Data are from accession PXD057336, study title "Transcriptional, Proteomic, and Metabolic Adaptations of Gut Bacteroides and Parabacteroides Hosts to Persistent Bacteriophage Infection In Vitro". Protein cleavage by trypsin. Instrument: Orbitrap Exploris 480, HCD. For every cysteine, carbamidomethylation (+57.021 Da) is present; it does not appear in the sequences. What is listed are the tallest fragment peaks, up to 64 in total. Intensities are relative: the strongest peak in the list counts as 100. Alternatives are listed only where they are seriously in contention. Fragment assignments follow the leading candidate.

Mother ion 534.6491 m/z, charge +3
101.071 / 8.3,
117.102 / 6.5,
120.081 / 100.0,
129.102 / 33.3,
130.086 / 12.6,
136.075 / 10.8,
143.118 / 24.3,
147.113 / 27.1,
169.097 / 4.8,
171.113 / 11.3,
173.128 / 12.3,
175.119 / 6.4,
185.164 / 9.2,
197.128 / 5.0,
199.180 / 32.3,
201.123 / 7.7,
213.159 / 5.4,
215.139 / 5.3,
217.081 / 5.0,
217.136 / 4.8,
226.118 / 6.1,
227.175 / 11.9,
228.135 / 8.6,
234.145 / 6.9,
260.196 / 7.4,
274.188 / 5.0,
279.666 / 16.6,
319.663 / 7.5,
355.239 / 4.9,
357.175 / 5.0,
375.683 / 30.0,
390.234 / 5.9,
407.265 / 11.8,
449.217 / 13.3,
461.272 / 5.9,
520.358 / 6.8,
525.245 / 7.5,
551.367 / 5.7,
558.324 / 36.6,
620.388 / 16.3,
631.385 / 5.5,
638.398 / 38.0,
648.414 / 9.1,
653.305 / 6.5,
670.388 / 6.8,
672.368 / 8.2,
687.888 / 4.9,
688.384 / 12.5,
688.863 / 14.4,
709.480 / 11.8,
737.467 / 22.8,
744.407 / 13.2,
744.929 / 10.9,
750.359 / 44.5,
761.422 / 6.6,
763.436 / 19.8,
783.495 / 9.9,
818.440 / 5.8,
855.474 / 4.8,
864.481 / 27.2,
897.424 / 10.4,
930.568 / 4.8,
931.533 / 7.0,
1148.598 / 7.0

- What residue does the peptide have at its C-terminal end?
  The residue is lysine (K).

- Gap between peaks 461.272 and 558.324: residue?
  Peak-to-peak difference 97.052; matches proline (P), residue mass 97.053.

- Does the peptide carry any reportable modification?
  No modification to report.

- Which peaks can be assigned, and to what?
  m/z 120.081: immonium F
m/z 129.102: y1-H2O
m/z 130.086: y1-NH3
m/z 147.113: y1
m/z 199.180: a2
m/z 226.118: internal PAG
m/z 227.175: b2
m/z 279.666: y6(2+)
m/z 390.234: y4
m/z 461.272: y5
m/z 558.324: y6
m/z 672.368: y7
m/z 688.384: y13(2+)
m/z 744.929: y14(2+)
m/z 783.495: b7
m/z 930.568: b8
m/z 1148.598: y11

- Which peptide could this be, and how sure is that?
  1. LIVKLESFNPAGSVK (prob. 90%)
2. LIVKIESFNPAGSVK (prob. 10%)
The sequence fits with Ile and with Leu.
Likely interfering peptide: ILRPASVTDQIFIK [z=3] - y2 260.196, y3 407.265, b5 551.367, b6 638.398, b7 737.467, y6 763.436, y7 864.481